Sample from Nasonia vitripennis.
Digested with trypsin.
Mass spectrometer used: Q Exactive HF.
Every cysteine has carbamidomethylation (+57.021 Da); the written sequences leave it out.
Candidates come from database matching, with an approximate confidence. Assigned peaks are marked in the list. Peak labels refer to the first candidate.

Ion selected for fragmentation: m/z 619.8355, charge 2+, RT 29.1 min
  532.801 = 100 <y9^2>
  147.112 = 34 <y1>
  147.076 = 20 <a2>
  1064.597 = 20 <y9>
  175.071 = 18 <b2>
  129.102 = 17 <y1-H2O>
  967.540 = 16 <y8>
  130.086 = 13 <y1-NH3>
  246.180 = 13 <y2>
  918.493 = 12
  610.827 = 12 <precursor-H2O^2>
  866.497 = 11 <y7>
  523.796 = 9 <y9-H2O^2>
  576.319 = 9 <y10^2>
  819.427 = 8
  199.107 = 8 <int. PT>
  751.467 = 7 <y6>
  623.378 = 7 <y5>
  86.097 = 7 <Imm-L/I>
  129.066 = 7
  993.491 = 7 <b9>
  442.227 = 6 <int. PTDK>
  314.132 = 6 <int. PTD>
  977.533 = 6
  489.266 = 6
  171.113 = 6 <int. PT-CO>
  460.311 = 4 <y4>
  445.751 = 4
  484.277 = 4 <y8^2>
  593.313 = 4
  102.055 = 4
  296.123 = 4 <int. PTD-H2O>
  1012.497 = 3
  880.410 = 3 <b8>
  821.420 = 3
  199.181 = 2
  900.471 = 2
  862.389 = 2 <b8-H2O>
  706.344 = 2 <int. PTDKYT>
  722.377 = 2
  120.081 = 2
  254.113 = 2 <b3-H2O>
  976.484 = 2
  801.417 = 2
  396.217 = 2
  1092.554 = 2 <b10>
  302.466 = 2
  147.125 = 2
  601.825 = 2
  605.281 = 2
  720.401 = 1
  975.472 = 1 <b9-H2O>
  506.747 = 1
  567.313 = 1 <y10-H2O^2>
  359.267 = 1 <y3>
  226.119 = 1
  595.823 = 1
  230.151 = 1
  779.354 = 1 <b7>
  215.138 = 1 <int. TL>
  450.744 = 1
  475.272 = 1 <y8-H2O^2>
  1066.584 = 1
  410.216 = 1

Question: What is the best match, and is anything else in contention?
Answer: SSPTDKYTLVK, probability 99%

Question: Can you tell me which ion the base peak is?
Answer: The ion at m/z 532.801 is y9^2, corresponding to the last 9 residues (PTDKYTLVK), charge 2+.

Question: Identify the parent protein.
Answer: Calcium-transporting ATPase (A0A7M7QSD3), residues 751 to 761; the same sequence is also encoded elsewhere (other genes: 6).

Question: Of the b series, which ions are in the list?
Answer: b2, b7, b8, b9 and b10.

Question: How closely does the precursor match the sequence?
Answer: The error is +0.8 ppm relative to the theoretical m/z of 619.8350.